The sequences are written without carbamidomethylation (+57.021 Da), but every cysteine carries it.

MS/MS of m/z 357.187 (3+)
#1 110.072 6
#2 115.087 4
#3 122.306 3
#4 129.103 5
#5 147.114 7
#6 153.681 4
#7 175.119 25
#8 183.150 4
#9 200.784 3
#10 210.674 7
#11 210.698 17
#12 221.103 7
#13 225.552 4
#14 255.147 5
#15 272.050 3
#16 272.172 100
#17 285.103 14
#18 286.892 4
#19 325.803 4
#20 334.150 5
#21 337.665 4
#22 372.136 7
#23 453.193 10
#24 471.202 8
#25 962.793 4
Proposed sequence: M[+15.9949]HSVLVDPR
Match probability: 0.99
PTMs: oxidation on M1
Elemental formula: C45H76N14O14S
Calculated mass: 1068.5386 Da
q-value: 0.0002
Protein: Glycosyl hydrolase (H16_B2250, Q0JYZ2)
Precursor neutral mass: 1068.539 Da
Residues the ladder does not order: M1-H2, L5-D7
Interpreted peaks:
#1 110.072 6 [immonium H]
#2 115.087 4 [unknown]
#3 122.306 3 [unknown]
#4 129.103 5 [unknown]
#5 147.114 7 [unknown]
#6 153.681 4 [unknown]
#7 175.119 25 [y1]
#8 183.150 4 [unknown]
#9 200.784 3 [unknown]
#10 210.674 7 [unknown]
#11 210.698 17 [unknown]
#12 221.103 7 [b2-CH4SO]
#13 225.552 4 [unknown]
#14 255.147 5 [y2-NH3]
#15 272.050 3 [unknown]
#16 272.172 100 [y2]
#17 285.103 14 [b2]
#18 286.892 4 [unknown]
#19 325.803 4 [unknown]
#20 334.150 5 [unknown]
#21 337.665 4 [unknown]
#22 372.136 7 [b3]
#23 453.193 10 [b4-H2O]
#24 471.202 8 [b4]
#25 962.793 4 [unknown]

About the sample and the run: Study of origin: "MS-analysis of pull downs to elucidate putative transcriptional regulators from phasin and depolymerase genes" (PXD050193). organism=Cupriavidus necator H16. For digestion, trypsin was used. Tandem mass spectra were obtained on Q Exactive HF. Fragment m/z values are singly charged equivalents where a charge could be assigned, and as recorded otherwise.